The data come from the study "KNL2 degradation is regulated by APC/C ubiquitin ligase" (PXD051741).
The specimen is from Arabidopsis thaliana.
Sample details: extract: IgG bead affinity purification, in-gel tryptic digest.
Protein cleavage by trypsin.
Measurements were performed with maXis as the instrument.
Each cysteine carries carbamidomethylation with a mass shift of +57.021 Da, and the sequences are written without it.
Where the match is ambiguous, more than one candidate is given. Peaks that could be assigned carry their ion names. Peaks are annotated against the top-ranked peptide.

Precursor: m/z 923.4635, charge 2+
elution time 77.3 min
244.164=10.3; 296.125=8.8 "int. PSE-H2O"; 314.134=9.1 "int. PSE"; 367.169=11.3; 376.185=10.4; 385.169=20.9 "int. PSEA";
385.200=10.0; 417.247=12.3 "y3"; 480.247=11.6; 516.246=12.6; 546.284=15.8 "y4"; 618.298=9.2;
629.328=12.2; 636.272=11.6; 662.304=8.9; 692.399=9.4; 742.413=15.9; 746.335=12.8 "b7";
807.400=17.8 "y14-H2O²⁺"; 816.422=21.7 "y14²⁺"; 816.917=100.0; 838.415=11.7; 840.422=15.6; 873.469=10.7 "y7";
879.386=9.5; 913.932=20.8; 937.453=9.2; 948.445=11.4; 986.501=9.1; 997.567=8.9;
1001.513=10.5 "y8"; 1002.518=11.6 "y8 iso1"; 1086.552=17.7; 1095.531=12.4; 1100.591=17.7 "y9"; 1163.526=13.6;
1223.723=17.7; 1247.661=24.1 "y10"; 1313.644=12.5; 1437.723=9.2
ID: DVPSEAFVQEVVEELR
Probability correct: 90%
Molecular formula: C81H128N20O29; Monoisotopic mass: 1844.9156 Da; Bonds covered: 7 of 15; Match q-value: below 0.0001; Precursor neutral mass: 1844.912 Da; Order not fixed by the main ion series: D1-V2, P3-A6, E10-V12, E14-R16